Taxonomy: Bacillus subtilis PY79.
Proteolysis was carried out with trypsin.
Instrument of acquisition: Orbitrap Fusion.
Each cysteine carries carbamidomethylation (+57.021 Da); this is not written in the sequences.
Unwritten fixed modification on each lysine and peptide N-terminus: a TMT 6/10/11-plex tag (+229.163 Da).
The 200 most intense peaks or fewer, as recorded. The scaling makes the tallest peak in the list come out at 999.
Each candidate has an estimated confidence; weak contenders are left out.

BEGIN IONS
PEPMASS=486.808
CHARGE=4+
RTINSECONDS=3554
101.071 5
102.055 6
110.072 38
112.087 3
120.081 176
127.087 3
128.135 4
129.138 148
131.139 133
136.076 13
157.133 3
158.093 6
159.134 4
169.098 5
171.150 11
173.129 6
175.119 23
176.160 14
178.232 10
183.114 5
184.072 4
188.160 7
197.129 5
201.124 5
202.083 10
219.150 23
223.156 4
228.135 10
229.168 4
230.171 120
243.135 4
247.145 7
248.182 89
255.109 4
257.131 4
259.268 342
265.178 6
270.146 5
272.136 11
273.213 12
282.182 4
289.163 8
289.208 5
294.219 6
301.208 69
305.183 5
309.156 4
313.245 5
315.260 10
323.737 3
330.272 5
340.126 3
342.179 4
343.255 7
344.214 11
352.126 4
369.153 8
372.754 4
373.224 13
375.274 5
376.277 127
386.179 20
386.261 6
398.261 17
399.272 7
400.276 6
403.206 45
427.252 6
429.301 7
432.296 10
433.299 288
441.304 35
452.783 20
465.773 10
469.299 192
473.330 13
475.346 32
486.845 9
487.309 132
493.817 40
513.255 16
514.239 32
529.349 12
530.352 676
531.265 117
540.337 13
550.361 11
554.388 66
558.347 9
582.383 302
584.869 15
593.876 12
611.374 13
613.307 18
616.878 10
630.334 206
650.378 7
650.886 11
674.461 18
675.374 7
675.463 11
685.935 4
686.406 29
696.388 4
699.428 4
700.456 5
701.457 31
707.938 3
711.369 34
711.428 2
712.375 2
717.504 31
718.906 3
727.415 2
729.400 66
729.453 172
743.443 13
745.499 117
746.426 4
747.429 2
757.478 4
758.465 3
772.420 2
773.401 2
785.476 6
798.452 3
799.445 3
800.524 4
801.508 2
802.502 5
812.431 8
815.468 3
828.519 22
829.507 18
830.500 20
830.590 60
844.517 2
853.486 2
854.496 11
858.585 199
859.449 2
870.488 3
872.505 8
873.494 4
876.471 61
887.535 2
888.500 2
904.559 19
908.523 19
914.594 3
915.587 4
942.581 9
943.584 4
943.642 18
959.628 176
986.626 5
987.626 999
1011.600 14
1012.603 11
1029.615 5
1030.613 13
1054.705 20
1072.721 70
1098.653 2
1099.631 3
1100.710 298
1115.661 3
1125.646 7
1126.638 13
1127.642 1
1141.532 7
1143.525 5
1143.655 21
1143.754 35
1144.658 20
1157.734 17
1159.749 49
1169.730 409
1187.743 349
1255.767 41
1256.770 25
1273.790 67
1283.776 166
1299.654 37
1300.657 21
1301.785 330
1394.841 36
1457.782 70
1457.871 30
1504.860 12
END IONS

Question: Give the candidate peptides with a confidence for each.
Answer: KSALEISNLPGK (prob. 99%)

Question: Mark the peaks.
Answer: 102.055 = Imm-E, 128.135 = tag reporter, 129.138 = tag reporter, 131.139 = tag reporter, 173.129 = internal IS-CO, 183.114 = internal IS-H2O, 184.072 = internal SN-H2O, 201.124 = internal IS, 202.083 = internal SN, 228.135 = internal NL, 230.171 = tag ion, 243.135 = internal LE, 294.219 = b1++, 376.277 = y1, 433.299 = y2, 530.352 = y3, 674.461 = b2, 675.463 = b2 13C, 699.428 = b9-NH3++, 707.938 = b9++, 717.504 = a3, 745.499 = b3, 757.478 = y5, 830.590 = a4, 844.517 = y6, 858.585 = b4, 959.628 = a5, 987.626 = b5, 1072.721 = a6, 1100.710 = b6, 1159.749 = a7, 1169.730 = b7-H2O, 1187.743 = b7, 1273.790 = a8, 1283.776 = b8-H2O, 1301.785 = b8
Likely also present: APAIFVVQNNR/3 at m/z 486.62, with 175.119 = y1, 289.163 = y2, 398.261 = b2, 403.206 = y3, 469.299 = b3, 531.265 = y4, 582.383 = b4, 630.334 = y5, 729.400 = y6, 729.453 = b5, 828.519 = b6, 876.471 = y7